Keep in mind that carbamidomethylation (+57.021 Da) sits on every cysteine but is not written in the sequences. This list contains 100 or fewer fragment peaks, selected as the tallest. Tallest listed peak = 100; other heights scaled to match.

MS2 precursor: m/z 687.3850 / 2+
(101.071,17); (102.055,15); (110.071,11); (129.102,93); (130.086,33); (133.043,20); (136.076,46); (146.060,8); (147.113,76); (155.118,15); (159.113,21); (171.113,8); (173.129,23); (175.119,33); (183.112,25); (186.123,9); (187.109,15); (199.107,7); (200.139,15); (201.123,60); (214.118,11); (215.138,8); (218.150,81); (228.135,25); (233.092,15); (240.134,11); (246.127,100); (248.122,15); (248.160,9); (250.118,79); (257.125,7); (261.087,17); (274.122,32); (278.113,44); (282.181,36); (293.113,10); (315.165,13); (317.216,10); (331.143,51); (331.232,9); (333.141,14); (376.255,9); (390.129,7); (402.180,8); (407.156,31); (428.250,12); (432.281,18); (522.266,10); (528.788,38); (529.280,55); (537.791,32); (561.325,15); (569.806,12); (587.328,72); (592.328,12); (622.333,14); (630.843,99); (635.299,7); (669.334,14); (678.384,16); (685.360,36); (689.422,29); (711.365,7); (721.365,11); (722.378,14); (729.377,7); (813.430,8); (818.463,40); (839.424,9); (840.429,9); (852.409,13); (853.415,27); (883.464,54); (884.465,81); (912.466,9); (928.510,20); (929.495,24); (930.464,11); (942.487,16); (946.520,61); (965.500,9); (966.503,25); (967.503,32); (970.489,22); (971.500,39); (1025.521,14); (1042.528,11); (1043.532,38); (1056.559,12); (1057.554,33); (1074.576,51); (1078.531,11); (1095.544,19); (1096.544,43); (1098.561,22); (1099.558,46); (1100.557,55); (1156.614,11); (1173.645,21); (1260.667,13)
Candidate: ISVQQEKETIAK (very strong)
Formula: C59H104N16O21 | Monoisotopic mass: 1372.7562 Da | Explained intensity: 52% | Cleavages seen: 11 of 11 | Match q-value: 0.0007 | Organism: Mus musculus | Measured neutral mass: 1372.755 Da | Cleavage: one end was not made by the enzyme
Peaks accounted for: 101.071: Q immonium, 102.055: E immonium, 129.102: y1-H2O, 130.086: y1-NH3, 147.113: y1, 159.113: internal-SV-CO, 173.129: a2, 183.112: b2-H2O, 187.109: internal-SV, 200.139: y2-H2O, 201.123: b2, 215.138: internal-TI, 218.150: y2, 228.135: internal-VQ, 257.125: internal-QQ, 282.181: b3-H2O, 315.165: internal-SVQ, 331.232: y3, 428.250: b4, 432.281: y4, 522.266: b9++, 528.788: y9-H2O++, 529.280: y9-NH3++, 537.791: y9++, 561.325: y5, 569.806: b10-H2O++, 587.328: y10++, 622.333: y11-NH3++, 630.843: y11++, 678.384: prec-H2O++, 685.360: b6, 689.422: y6, 818.463: y7, 928.510: y8-H2O, 929.495: y8-NH3, 942.487: b8, 946.520: y8, 1025.521: b9-H2O, 1043.532: b9, 1056.559: y9-H2O, 1057.554: y9-NH3, 1074.576: y9, 1156.614: b10, 1173.645: y10, 1260.667: y11

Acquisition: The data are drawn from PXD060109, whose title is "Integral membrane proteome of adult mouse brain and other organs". Sample organism: Mus musculus. Recorded for this sample: genotype: wild type; material: kidney; extract: integral membrane fraction (carbonate-extracted); time: adult. Protease used: trypsin.